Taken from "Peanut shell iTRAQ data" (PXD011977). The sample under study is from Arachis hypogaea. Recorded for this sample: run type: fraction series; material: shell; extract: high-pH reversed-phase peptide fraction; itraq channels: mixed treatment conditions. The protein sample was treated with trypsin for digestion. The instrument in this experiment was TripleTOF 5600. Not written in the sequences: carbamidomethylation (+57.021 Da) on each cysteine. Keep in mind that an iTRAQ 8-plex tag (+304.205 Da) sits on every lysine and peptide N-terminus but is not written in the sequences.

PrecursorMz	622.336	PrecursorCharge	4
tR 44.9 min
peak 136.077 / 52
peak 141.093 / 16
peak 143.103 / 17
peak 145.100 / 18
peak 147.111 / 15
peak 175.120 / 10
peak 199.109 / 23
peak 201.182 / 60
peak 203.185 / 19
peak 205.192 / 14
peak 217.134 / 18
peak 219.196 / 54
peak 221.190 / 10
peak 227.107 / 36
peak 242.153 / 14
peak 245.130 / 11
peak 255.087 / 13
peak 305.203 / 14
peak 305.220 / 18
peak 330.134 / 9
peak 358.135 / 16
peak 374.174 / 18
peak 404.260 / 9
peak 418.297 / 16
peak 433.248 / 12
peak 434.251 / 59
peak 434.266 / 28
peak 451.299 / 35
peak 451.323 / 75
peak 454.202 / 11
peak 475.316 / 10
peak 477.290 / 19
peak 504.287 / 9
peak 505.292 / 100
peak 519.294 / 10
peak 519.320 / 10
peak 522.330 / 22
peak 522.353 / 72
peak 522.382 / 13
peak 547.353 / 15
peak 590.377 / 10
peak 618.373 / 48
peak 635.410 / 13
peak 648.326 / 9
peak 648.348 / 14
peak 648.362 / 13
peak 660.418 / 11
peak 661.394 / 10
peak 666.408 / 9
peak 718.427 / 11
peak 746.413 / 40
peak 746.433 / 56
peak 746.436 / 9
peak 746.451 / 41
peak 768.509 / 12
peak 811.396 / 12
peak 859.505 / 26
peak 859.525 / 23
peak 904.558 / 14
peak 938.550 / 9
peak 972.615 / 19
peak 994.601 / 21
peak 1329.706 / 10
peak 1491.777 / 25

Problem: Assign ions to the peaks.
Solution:
imm(Y): 136.077
internal QDN: 358.135
internal PEF: 374.174
b1: 434.251
y1: 451.323
a2: 477.290
b2: 505.292
y2: 522.353
a3: 590.377
b3: 618.373
b4: 746.436
b5: 859.525
b6: 972.615
y6: 994.601
b9: 1329.706

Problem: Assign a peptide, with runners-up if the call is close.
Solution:
1. EALQLLQDNYPEFVAK - 99%

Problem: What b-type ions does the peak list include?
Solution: b1, b2, b3, b4, b5, b6 and b9.